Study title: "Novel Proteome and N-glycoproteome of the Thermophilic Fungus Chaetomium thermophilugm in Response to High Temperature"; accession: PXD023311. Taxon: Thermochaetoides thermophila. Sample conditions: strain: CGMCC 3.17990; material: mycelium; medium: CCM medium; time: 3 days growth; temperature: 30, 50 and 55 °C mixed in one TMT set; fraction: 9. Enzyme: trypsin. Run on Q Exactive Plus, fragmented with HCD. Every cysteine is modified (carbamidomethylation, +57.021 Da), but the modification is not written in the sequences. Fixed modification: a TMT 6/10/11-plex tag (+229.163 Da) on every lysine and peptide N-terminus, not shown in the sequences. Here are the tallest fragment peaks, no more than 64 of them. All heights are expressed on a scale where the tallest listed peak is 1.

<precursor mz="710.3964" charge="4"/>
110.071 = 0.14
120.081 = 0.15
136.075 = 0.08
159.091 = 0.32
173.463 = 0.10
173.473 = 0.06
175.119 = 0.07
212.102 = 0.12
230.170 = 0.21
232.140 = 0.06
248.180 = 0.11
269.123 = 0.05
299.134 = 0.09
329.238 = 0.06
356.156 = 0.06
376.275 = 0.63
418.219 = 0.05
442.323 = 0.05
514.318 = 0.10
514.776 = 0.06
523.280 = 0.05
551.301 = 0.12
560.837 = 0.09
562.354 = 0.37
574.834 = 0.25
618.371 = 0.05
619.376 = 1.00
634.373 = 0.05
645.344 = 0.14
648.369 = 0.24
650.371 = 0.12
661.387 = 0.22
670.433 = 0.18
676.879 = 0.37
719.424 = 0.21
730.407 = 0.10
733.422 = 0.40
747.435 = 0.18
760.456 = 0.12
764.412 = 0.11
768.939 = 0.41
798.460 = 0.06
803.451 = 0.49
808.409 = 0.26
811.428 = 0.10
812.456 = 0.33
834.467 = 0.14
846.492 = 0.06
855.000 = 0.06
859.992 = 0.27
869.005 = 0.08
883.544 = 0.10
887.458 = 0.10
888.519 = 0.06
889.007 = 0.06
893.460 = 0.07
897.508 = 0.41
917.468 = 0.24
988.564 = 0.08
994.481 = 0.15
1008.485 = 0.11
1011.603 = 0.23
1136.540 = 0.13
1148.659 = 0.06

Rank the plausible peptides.
VLLDVNQHFGLASLGPNSQGWK
Reliability: 99%
Also possible: -

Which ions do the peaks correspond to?
110.071 Imm-H; 120.081 Imm-F; 159.091 Imm-W; 212.102 int. PN; 230.170 tag ion; 269.123 int. GPN; 299.134 int. PNS; 329.238 b1; 356.156 int. GPNS; 376.275 y1; 442.323 b2; 514.776 y7-NH3++; 523.280 y7++; 562.354 y2; 574.834 b8++; 619.376 y3; 648.369 b9++; 670.433 b4; 676.879 b10++; 730.407 y4-NH3; 733.422 b11++; 747.435 y4; 768.939 b12++; 803.451 b13-H2O++; 812.456 b13++; 834.467 y5; 859.992 b14-H2O++; 869.005 b14++; 883.544 b6; 897.508 b15++; 1011.603 b7; 1148.659 b8

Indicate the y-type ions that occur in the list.
y1, y2, y3, y4, y5 and y7.